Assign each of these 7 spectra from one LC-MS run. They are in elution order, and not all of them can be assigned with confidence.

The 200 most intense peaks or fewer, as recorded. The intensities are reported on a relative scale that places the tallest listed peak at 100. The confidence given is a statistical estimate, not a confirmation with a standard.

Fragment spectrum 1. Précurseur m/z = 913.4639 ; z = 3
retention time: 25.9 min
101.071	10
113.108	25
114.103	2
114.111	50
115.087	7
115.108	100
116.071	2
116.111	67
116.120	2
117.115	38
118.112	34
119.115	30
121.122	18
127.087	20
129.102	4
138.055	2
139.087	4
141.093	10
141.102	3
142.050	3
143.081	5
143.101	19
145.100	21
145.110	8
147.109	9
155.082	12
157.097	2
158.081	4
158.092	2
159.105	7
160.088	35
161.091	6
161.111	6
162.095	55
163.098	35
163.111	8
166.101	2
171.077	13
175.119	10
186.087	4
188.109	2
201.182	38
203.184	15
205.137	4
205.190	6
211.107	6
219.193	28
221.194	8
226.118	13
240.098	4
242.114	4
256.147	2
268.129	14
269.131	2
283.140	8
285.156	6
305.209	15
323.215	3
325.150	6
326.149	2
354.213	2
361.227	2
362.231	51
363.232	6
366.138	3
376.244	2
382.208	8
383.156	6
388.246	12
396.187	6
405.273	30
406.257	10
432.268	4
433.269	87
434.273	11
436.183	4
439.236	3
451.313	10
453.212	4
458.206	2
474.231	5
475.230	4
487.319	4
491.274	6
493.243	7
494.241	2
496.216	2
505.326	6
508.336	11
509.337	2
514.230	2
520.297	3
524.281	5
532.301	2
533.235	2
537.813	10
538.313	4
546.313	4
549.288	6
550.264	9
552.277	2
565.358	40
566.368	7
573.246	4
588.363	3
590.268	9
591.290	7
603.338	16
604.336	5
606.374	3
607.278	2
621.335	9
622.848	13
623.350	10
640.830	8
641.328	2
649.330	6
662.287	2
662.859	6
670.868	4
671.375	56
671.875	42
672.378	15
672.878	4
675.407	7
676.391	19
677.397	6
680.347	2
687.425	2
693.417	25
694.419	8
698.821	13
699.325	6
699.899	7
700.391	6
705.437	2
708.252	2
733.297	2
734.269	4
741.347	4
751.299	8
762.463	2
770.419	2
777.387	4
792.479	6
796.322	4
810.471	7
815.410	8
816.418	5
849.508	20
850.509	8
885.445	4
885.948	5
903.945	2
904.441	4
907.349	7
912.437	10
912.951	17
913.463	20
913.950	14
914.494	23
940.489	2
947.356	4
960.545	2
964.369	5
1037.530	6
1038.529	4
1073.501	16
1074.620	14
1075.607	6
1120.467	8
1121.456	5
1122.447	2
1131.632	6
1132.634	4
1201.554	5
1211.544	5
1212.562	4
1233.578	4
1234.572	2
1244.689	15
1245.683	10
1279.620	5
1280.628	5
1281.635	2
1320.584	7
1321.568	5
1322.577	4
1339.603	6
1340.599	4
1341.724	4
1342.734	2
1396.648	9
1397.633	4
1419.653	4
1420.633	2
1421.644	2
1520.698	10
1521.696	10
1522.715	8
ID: [iTRAQ8plex]-GAP[Oxidation]GPDGNNGAQGPPGPQGVQGGK[iTRAQ8plex] (fair); else [iTRAQ8plex]-GAPGPDGNNGAQGPP[Oxidation]GPQGVQGGK[iTRAQ8plex] (speculative)
The doubt is over which residue is modified.
Species: Homo sapiens
Peak labels for the first candidate: 101.07 [immonium Q], 113.11 [reporter], 114.10 [reporter], 114.11 [reporter], 115.11 [reporter], 116.11 [reporter], 116.12 [reporter], 117.12 [reporter], 118.11 [reporter], 119.12 [reporter], 121.12 [reporter], 242.11 [internal AP[Oxidation]G], 268.13 [internal P[Oxidation]GP], 269.13 [internal P[Oxidation]GP 13C], 283.14 [internal QGP], 285.16 [internal QGV], 305.21 [tag ion], 362.23 [b(1)], 363.23 [b(1) 13C], 382.21 [internal PQGV], 383.16 [internal P[Oxidation]GPD], 405.27 [a(2)], 433.27 [b(2)], 434.27 [b(2) 13C], 451.31 [y(1)], 508.34 [y(2)], 509.34 [y(2) 13C], 537.81 [y(8)^2], 538.31 [y(8)^2 13C], 546.31 [b(3)], 565.36 [y(3)], 603.34 [b(4)], 604.34 [b(4) 13C], 675.41 [y(4)-18], 676.39 [y(4)-17], 677.40 [y(4)-17 13C], 693.42 [y(4)], 694.42 [y(4) 13C], 700.39 [b(5)], 792.48 [y(5)], 815.41 [b(6)], 816.42 [b(6) 13C], 849.51 [y(6)], 850.51 [y(6) 13C], 913.46 [parent^3], 960.55 [y(7)-17], 1074.62 [y(8)], 1131.63 [y(9)], 1132.63 [y(9) 13C], 1211.54 [b(11)-17], 1339.60 [b(12)-17], 1340.60 [b(12)-17 13C], 1396.65 [b(13)-17]

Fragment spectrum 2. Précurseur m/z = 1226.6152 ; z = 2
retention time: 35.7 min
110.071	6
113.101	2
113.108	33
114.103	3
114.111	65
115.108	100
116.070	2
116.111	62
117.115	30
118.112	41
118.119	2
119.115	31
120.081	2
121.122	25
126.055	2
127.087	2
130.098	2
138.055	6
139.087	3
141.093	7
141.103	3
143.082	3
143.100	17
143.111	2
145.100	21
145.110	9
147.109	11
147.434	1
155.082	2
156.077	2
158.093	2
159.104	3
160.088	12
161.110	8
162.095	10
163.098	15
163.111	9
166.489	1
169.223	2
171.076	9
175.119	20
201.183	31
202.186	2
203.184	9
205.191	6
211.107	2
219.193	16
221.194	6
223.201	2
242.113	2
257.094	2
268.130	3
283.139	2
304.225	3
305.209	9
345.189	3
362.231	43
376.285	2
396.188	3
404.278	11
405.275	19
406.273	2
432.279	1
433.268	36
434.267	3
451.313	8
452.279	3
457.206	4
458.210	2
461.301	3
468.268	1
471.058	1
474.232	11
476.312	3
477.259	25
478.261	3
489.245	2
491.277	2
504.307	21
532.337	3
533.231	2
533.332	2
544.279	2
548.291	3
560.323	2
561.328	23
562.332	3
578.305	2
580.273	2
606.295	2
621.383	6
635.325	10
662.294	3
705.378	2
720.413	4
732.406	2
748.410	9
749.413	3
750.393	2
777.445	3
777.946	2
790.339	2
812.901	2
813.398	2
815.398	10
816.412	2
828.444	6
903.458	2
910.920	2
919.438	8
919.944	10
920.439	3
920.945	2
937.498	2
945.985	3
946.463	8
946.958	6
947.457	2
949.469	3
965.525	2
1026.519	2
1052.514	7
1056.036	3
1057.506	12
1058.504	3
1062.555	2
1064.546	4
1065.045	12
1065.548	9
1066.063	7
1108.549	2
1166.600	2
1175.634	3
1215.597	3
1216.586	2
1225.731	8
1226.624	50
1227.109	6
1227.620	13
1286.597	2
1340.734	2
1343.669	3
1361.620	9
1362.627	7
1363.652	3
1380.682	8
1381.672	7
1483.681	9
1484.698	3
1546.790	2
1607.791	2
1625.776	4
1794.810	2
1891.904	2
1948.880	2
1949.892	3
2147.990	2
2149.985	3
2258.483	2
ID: [iTRAQ8plex]-GAAGPP[Oxidation]GPP[Oxidation]GAAGTPGLQGMP[Oxidation]GER (fair)
Peak labels: 113.11 [reporter], 114.10 [reporter], 114.11 [reporter], 115.11 [reporter], 116.11 [reporter], 117.12 [reporter], 118.11 [reporter], 118.12 [reporter], 119.12 [reporter], 121.12 [reporter], 158.09 [y(1)-17], 175.12 [y(1)], 242.11 [internal P[Oxidation]GA], 268.13 [internal GPP[Oxidation]], 362.23 [b(1)], 405.28 [a(2)], 433.27 [b(2)], 457.21 [y(4)-17], 458.21 [y(4)-17 13C], 474.23 [y(4)], 476.31 [a(3)], 504.31 [b(3)], 533.33 [a(4)], 561.33 [b(4)], 562.33 [b(4) 13C], 662.29 [y(6)], 790.34 [y(7)], 812.90 [y(17)^2], 813.40 [y(17)^2 13C], 828.44 [b(7)], 946.46 [y(20)^2], 946.96 [y(20)^2 13C], 947.46 [y(20)^2 13C2], 1057.51 [y(10)], 1058.50 [y(10) 13C], 1166.60 [b(11)], 1215.60 [y(12)], 1286.60 [y(13)], 1794.81 [y(19)], 1891.90 [y(20)], 1948.88 [y(21)], 1949.89 [y(21) 13C]

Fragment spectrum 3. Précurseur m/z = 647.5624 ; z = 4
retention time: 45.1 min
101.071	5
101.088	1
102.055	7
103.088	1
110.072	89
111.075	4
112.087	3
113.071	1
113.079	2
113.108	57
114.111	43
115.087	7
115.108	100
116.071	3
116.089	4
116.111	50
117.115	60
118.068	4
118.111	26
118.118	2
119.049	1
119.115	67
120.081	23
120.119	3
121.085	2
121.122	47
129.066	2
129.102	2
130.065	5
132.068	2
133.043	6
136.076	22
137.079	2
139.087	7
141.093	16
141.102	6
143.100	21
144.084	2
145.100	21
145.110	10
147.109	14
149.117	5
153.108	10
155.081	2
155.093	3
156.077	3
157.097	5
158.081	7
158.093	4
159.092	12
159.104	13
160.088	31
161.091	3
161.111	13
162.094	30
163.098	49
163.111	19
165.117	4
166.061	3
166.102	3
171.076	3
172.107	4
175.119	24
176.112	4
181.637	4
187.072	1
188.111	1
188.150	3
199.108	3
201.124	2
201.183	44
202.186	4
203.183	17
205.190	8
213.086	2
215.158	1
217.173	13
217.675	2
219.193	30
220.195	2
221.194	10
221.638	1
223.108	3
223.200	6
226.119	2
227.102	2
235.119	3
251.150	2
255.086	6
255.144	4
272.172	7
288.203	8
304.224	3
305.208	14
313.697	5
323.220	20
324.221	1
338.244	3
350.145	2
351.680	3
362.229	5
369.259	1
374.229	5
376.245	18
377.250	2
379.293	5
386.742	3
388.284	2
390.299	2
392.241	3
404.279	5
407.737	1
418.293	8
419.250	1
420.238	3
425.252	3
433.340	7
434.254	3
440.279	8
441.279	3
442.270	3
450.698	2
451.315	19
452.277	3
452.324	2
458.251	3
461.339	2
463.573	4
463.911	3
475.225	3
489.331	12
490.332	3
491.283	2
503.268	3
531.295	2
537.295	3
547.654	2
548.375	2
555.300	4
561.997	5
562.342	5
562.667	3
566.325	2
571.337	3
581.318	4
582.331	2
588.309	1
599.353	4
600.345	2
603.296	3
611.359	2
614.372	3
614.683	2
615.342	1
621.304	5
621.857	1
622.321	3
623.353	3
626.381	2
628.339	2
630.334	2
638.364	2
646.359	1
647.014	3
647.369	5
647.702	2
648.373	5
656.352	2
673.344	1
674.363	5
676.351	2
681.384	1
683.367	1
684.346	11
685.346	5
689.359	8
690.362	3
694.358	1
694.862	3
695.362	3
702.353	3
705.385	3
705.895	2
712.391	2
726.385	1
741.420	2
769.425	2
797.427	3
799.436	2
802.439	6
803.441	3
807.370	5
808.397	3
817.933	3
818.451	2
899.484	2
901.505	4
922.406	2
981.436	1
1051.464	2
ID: [iTRAQ8plex]-AIHC[Carbamidomethyl]PRPHDFEN[Deamidated]GEYWPR isolated at M+1 (fair); else [iTRAQ8plex]-AIHC[Carbamidomethyl]PRPHDFENGEYWPR isolated at M+2 (speculative)
A deamidated peptide is hard to tell from a heavier isotope of the unmodified one.
Species: Homo sapiens
Peak labels for the first candidate: 102.06 [immonium E], 110.07 [immonium H], 111.08 [immonium H 13C], 112.09 [immonium R-17], 113.11 [reporter], 114.11 [reporter], 115.11 [reporter], 116.11 [reporter], 117.12 [reporter], 118.11 [reporter], 118.12 [reporter], 119.12 [reporter], 120.12 [reporter], 121.12 [reporter], 133.04 [immonium C(cam)], 136.08 [immonium Y], 137.08 [immonium Y 13C], 158.09 [y(1)-17], 159.09 [immonium W], 175.12 [y(1)], 255.14 [y(2)-17], 272.17 [y(2)], 305.21 [tag ion], 313.70 [b(3)^2], 350.15 [internal PHD], 376.25 [b(1)], 377.25 [b(1) 13C], 458.25 [y(3)], 461.34 [a(2)], 463.57 [b(9)^3], 463.91 [b(9)^3 13C], 489.33 [b(2)], 490.33 [b(2) 13C], 603.30 [y(4)-18], 621.30 [y(4)], 626.38 [b(3)], 628.34 [b(8)-18^2], 694.86 [b(9)^2], 695.36 [b(9)^2 13C], 807.37 [y(6)], 922.41 [y(7)]

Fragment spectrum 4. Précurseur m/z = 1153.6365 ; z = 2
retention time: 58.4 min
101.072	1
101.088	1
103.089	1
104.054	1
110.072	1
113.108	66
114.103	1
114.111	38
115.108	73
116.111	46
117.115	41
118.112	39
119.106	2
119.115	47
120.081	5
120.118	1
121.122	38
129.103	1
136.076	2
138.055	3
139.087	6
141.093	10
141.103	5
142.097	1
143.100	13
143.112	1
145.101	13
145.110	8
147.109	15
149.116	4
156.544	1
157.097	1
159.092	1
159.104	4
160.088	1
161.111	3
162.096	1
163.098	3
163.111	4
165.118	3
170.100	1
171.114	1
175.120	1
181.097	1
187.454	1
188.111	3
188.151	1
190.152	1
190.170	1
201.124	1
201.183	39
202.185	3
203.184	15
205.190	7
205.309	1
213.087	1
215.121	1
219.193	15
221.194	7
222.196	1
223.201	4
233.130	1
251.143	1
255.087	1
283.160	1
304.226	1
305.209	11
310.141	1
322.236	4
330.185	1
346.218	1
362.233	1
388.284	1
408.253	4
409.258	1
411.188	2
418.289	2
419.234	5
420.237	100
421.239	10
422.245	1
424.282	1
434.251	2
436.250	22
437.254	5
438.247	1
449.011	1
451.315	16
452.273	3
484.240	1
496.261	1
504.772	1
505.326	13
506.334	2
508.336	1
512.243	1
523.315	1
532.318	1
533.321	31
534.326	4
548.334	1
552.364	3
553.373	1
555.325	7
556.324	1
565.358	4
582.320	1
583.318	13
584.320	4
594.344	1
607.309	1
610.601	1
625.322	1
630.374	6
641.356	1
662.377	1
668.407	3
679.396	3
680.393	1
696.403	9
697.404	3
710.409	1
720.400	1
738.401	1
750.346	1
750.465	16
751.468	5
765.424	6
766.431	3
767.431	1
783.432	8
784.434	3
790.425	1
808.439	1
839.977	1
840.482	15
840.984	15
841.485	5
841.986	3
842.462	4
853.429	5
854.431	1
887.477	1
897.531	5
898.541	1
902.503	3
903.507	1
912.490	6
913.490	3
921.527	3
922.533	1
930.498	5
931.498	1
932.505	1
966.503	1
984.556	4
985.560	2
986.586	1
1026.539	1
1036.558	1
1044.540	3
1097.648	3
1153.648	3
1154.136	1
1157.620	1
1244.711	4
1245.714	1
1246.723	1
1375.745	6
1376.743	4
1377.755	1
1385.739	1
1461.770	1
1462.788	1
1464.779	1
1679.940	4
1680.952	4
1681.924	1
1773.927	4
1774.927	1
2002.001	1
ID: [iTRAQ8plex]-DLPPDTTLLDLQ[Deamidated]NNK[iTRAQ8plex] (firm)
Calculated mass: 2305.2627 Da
Share of listed intensity explained: 56%
Backbone bonds with an ion: 13 of 14
Species: Homo sapiens
Stretches of unproven order: none
Peak labels: 113.11 [reporter], 114.10 [reporter], 114.11 [reporter], 115.11 [reporter], 116.11 [reporter], 117.12 [reporter], 118.11 [reporter], 119.11 [reporter], 119.12 [reporter], 120.12 [reporter], 121.12 [reporter], 305.21 [tag ion], 411.19 [internal PPDT], 420.24 [b(1)], 421.24 [b(1) 13C], 422.25 [b(1) 13C2], 451.32 [y(1)], 505.33 [a(2)], 533.32 [b(2)], 534.33 [b(2) 13C], 548.33 [y(2)-17], 565.36 [y(2)], 630.37 [b(3)], 662.38 [y(3)-17], 679.40 [y(3)], 790.43 [y(11)^2], 808.44 [y(4)], 842.46 [b(5)], 887.48 [y(13)^2], 921.53 [y(5)], 922.53 [y(5) 13C], 1026.54 [b(7)-18], 1036.56 [y(6)], 1044.54 [b(7)], 1157.62 [b(8)], 1244.71 [y(8)-18], 1245.71 [y(8)-18 13C], 1246.72 [y(8)-18 13C2], 1385.74 [b(10)], 1773.93 [y(13)], 1774.93 [y(13) 13C]

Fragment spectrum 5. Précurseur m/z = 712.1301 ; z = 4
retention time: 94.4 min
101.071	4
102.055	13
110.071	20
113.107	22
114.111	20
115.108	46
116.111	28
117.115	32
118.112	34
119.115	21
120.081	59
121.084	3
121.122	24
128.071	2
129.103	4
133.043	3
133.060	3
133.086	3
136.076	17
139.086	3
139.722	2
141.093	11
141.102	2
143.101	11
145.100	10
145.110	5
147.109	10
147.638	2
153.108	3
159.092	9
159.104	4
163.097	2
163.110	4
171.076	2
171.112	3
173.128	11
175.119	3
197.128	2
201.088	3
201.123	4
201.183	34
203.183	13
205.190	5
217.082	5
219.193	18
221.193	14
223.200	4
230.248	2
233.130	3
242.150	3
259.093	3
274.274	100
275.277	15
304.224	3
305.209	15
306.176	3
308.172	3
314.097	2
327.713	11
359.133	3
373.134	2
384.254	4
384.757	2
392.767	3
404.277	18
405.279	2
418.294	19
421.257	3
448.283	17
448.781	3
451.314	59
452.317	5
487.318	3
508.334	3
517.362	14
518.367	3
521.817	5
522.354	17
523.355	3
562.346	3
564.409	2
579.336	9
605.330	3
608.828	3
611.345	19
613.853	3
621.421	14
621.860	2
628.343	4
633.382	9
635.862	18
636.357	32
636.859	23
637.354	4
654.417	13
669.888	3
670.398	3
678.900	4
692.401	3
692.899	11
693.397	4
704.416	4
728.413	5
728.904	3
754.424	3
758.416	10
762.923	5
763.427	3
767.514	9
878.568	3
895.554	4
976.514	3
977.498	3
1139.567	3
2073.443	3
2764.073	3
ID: [iTRAQ8plex]-VIHLQFN[Deamidated]NIASITDDTFC[Carbamidomethyl]K[iTRAQ8plex] (fair); else [iTRAQ8plex]-VIHLQFNN[Deamidated]IASITDDTFC[Carbamidomethyl]K[iTRAQ8plex] (speculative)
The doubt is over which residue is modified.
Species: Homo sapiens
Peak labels for the first candidate: 101.07 [immonium Q], 110.07 [immonium H], 113.11 [reporter], 114.11 [reporter], 115.11 [reporter], 116.11 [reporter], 117.12 [reporter], 118.11 [reporter], 119.12 [reporter], 121.12 [reporter], 133.04 [immonium C(cam)], 305.21 [tag ion], 306.18 [y(2)^2], 327.71 [b(3)^2], 384.25 [b(4)^2], 384.76 [b(4)^2 13C], 404.28 [b(1)], 405.28 [b(1) 13C], 448.28 [b(5)^2], 448.78 [b(5)^2 13C], 451.31 [y(1)], 452.32 [y(1) 13C], 517.36 [b(2)], 518.37 [b(2) 13C], 521.82 [b(6)^2], 579.34 [b(7)^2], 611.35 [y(2)], 636.36 [b(8)^2], 636.86 [b(8)^2 13C], 654.42 [b(3)], 692.90 [b(9)^2], 693.40 [b(9)^2 13C], 728.41 [b(10)^2], 758.42 [y(3)], 762.92 [b(11)-18^2], 763.43 [b(11)-18^2 13C], 895.55 [b(5)]

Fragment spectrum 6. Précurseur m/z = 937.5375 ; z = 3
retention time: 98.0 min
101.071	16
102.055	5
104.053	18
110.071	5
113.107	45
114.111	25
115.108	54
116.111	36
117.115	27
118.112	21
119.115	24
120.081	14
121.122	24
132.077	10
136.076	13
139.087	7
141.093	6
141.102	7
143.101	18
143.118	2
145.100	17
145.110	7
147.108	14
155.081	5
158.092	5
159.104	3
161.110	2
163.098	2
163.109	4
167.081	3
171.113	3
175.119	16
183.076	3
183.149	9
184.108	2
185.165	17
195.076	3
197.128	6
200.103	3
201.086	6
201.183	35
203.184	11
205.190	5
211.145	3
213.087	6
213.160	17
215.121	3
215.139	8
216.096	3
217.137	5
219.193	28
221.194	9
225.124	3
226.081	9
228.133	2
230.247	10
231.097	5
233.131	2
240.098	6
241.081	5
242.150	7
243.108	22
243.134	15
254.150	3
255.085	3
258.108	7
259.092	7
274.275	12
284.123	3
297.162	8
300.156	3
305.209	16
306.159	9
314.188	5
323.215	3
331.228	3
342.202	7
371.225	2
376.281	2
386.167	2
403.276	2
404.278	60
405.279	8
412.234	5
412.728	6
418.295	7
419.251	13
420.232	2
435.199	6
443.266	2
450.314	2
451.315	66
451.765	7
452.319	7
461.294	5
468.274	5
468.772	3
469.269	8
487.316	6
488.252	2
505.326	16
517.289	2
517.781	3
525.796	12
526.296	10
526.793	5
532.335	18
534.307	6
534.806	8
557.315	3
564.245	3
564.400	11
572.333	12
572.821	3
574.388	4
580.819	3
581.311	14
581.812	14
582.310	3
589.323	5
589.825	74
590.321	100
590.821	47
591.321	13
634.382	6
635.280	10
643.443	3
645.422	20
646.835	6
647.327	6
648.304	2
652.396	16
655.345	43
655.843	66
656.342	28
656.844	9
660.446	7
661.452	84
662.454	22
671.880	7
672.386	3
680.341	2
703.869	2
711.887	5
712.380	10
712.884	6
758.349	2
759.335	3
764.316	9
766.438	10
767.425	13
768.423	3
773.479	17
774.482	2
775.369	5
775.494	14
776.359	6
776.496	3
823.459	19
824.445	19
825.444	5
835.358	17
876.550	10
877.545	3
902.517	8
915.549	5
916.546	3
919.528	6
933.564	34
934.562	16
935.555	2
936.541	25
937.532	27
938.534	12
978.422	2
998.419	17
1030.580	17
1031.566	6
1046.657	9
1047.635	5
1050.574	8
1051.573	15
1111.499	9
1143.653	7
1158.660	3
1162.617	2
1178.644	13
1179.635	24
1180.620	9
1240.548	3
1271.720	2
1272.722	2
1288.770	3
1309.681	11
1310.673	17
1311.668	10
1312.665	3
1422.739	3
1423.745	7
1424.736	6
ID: [iTRAQ8plex]-VTFN[Deamidated]GLNQMIVIELGTNPLK[iTRAQ8plex] (good)
Calculated mass: 2809.5873 Da
Share of listed intensity explained: 38%
Backbone bonds with an ion: 17 of 19
Species: Homo sapiens
Stretches of unproven order: L6-N7, I12-E13
Peak labels: 101.07 [immonium Q], 102.06 [immonium E], 104.05 [immonium M], 113.11 [reporter], 114.11 [reporter], 115.11 [reporter], 116.11 [reporter], 117.12 [reporter], 118.11 [reporter], 119.12 [reporter], 121.12 [reporter], 300.16 [internal ELG], 305.21 [tag ion], 331.23 [y(3)^2], 342.20 [internal VIE], 376.28 [a(1)], 404.28 [b(1)], 405.28 [b(1) 13C], 451.32 [y(1)], 452.32 [y(1) 13C], 487.32 [b(2)-18], 505.33 [b(2)], 564.40 [y(2)], 634.38 [b(3)-18], 643.44 [y(3)-18], 652.40 [b(3)], 661.45 [y(3)], 662.45 [y(3) 13C], 767.43 [b(4)], 768.42 [b(4) 13C], 775.49 [y(4)], 776.50 [y(4) 13C], 824.45 [b(5)], 825.44 [b(5) 13C], 876.55 [y(5)], 915.55 [y(6)-18], 916.55 [y(6)-18 13C], 919.53 [b(6)-18], 933.56 [y(6)], 934.56 [y(6) 13C], 937.53 [parent^3], 1046.66 [y(7)], 1051.57 [b(7)], 1158.66 [y(8)-17], 1162.62 [b(8)-17], 1179.64 [b(8)], 1288.77 [y(9)], 1310.67 [b(9)], 1311.67 [b(9) 13C], 1312.67 [b(9) 13C2], 1423.75 [b(10)], 1424.74 [b(10) 13C]

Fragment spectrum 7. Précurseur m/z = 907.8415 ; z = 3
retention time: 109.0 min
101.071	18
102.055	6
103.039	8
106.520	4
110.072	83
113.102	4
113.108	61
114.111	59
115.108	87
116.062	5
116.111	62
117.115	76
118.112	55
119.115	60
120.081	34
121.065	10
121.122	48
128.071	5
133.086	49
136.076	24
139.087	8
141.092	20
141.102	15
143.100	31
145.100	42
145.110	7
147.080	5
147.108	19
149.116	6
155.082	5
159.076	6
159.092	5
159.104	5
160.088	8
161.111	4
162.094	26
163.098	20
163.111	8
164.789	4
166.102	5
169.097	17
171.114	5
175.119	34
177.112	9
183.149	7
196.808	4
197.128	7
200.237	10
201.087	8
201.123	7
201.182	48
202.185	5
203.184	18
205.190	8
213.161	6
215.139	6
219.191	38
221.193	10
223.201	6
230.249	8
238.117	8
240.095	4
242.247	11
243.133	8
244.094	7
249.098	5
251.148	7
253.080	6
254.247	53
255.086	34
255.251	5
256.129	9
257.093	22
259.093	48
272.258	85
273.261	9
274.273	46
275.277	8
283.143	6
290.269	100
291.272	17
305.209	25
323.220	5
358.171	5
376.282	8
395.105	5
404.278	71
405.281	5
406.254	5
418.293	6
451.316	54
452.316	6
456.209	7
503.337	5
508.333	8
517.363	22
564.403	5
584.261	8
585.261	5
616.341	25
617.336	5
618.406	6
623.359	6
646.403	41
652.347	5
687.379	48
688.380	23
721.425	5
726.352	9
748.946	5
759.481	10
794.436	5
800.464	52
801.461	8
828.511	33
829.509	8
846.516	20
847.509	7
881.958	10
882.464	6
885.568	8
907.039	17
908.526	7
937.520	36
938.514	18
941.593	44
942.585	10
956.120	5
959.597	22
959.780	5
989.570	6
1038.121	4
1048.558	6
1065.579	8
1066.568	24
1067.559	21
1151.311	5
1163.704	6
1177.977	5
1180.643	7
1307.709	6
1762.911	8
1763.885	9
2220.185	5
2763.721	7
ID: [iTRAQ8plex]-VLELSIPASAEQIQ[Deamidated]HLAGAIAER (fair); else [iTRAQ8plex]-VLELSIPASAEQ[Deamidated]IQHLAGAIAER (speculative)
The doubt is over which residue is modified.
Species: Homo sapiens
Peak labels for the first candidate: 101.07 [immonium Q], 102.06 [immonium E], 110.07 [immonium H], 113.10 [reporter], 113.11 [reporter], 114.11 [reporter], 115.11 [reporter], 116.11 [reporter], 117.12 [reporter], 118.11 [reporter], 119.12 [reporter], 121.12 [reporter], 175.12 [y(1)], 238.12 [internal PAS-18], 256.13 [internal PAS], 358.17 [y(3)-17], 376.28 [a(1)], 404.28 [b(1)], 405.28 [b(1) 13C], 456.21 [internal PASAE], 517.36 [b(2)], 616.34 [y(6)], 618.41 [a(3)], 646.40 [b(3)], 687.38 [y(7)], 688.38 [y(7) 13C], 759.48 [b(4)], 800.46 [y(8)], 801.46 [y(8) 13C], 828.51 [b(5)-18], 829.51 [b(5)-18 13C], 846.52 [b(5)], 881.96 [y(17)^2], 882.46 [y(17)^2 13C], 937.52 [y(9)], 941.59 [b(6)-18], 959.60 [b(6)], 1048.56 [y(10)-18], 1066.57 [y(10)], 1307.71 [y(12)], 1762.91 [y(17)]

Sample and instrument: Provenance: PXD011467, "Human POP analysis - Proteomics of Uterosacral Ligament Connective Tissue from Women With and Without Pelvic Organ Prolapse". Derived from Homo sapiens. Recorded for this sample: material: uterosacral ligament connective tissue. Enzyme used for proteolysis: trypsin. MS/MS acquired on Q Exactive.